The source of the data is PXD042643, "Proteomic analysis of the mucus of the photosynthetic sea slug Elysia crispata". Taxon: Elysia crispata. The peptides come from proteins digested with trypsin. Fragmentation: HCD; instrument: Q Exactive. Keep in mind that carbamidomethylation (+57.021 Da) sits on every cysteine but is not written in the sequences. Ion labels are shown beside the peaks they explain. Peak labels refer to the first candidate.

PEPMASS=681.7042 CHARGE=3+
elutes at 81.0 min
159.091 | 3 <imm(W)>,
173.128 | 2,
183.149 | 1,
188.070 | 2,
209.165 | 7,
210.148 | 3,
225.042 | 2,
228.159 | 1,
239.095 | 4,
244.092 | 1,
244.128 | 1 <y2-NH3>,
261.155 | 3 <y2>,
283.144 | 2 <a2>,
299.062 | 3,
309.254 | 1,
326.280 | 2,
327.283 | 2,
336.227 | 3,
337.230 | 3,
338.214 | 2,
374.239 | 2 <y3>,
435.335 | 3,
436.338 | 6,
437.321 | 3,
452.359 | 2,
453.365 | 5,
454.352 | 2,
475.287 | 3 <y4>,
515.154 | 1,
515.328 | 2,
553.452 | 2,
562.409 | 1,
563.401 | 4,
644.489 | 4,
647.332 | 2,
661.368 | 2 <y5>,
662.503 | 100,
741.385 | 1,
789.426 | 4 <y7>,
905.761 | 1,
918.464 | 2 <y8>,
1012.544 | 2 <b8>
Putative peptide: YFKPIISYLEGAWTLNK, fairly high, 90%
Modifications: none; Molecular formula: C100H147N21O25; Share of listed intensity explained: 12%; Taxon: Elysia crispata; Neutral mass: 2042.091 Da; Order taken from the database: Y1-Y8, G11-A12, N16-K17